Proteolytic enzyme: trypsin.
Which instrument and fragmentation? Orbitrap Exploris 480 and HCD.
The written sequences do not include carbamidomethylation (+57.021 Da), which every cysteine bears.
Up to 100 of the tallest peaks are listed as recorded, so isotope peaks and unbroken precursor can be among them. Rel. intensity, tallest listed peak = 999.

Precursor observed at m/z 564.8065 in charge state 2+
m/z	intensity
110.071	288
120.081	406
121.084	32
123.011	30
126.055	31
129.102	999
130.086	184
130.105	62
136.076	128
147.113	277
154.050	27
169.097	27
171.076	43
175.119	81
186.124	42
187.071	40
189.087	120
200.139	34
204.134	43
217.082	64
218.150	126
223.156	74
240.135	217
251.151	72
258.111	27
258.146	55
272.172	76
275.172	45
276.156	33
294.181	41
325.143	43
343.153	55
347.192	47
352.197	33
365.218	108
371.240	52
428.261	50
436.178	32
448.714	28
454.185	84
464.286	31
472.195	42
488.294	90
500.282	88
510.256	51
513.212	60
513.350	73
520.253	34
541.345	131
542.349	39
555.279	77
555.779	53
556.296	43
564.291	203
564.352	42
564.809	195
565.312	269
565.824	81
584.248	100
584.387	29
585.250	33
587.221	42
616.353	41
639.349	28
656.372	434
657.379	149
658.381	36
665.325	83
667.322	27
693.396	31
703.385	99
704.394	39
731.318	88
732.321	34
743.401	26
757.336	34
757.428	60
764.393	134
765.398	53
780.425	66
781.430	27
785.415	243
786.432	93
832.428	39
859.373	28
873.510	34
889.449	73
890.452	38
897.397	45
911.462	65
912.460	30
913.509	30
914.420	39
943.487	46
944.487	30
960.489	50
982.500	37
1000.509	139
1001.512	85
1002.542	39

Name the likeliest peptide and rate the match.
KGYSGTAVFAK
Reliability: 99%
Next best: none

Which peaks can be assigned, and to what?
120.081 [F immonium]; 121.084 [F immonium 13C]; 129.102 [y1-H2O]; 130.086 [y1-NH3]; 130.105 [y1-H2O 13C]; 136.076 [Y immonium]; 147.113 [y1]; 169.097 [b2-NH3]; 186.124 [b2]; 200.139 [y2-H2O]; 218.150 [y2]; 365.218 [y3]; 464.286 [y4]; 556.296 [precursor-NH3++]; 564.809 [precursor++]; 565.312 [precursor++ 13C]; 665.325 [b7]; 693.396 [y7]; 764.393 [b8]; 765.398 [b8 13C]; 780.425 [y8]; 781.430 [y8 13C]; 911.462 [b9]; 912.460 [b9 13C]; 943.487 [y9]; 944.487 [y9 13C]; 982.500 [b10]; 1000.509 [y10]; 1001.512 [y10 13C]

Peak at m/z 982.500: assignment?
You are looking at b10 at m/z 982.500, which corresponds to the first 10 residues (KGYSGTAVFA), charge 1+.

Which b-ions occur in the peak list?
b2, b7, b8, b9 and b10.